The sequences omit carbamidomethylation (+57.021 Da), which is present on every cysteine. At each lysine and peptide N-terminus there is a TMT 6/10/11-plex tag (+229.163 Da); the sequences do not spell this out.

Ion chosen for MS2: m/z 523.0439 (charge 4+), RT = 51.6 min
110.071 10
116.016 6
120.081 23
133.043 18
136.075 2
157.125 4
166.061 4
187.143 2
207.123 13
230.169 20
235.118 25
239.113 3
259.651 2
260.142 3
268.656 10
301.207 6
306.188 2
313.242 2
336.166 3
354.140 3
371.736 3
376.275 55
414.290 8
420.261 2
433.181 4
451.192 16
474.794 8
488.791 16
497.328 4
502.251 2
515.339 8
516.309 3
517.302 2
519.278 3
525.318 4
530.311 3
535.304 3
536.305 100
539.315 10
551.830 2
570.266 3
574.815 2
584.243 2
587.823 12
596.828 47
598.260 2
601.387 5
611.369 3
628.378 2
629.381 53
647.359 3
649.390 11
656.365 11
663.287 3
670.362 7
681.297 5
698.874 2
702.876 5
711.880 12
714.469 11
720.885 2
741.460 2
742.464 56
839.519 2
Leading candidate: ALTNLPHTDFTLCK
P(correct): 0.99
Other contenders: none found
Modifications: only the fixed ones | Molecular formula: C88[13C]8H155N21[15N]2O26S | Precursor error: +1.0 ppm | Matched intensity: 86% | Bond coverage: 13 of 13 | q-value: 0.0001 | Source protein: Eukaryotic translation initiation factor 3 subunit K (EIF3K, Q9UBQ5) | Protein positions: 73-86
Peak annotations: imm H at 110.071, imm F at 120.081, imm C(cam) at 133.043, int(PH-CO) at 207.123, whole tag at 230.169, int(PH) at 235.118, int(HT) at 239.113, y2-NH3++ at 260.142, y2++ at 268.656, b1 at 301.207, int(PHT) at 336.166, int(HTD) at 354.140, y1 at 376.275, b2 at 414.290, int(PHTD) at 451.192, b7++ at 488.791, b3-H2O at 497.328, b3 at 515.339, y2-NH3 at 519.278, b8-H2O++ at 530.311, y2 at 536.305, b8++ at 539.315, b9-H2O++ at 587.823, b9++ at 596.828, int(PHTDF) at 598.260, a4 at 601.387, b4-H2O at 611.369, b4 at 629.381, y3 at 649.390, b10++ at 670.362, b11-H2O++ at 711.880, a5 at 714.469, b11++ at 720.885, b5 at 742.464, b6 at 839.519

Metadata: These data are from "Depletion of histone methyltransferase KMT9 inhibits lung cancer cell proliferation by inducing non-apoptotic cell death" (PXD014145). The sample derives from Homo sapiens. Cells lysed in RapiGest/HEPES, reduced (DTT), alkylated (iodoacetamide), two-step trypsin digestion, iST desalting, TMT-10plex labelling, high-pH reversed-phase fractionation; nanoLC C18 on Q Exactive Plus, DDA top-10. Experimental condition: strain: A549; material: cells; time: 3 days after transfection; medium: DMEM with 10% fetal calf serum; mixed conditions: siControl and siKMT9alpha knock-down, 4 replicates each. Cleavage enzyme: trypsin. Fragmentation: HCD.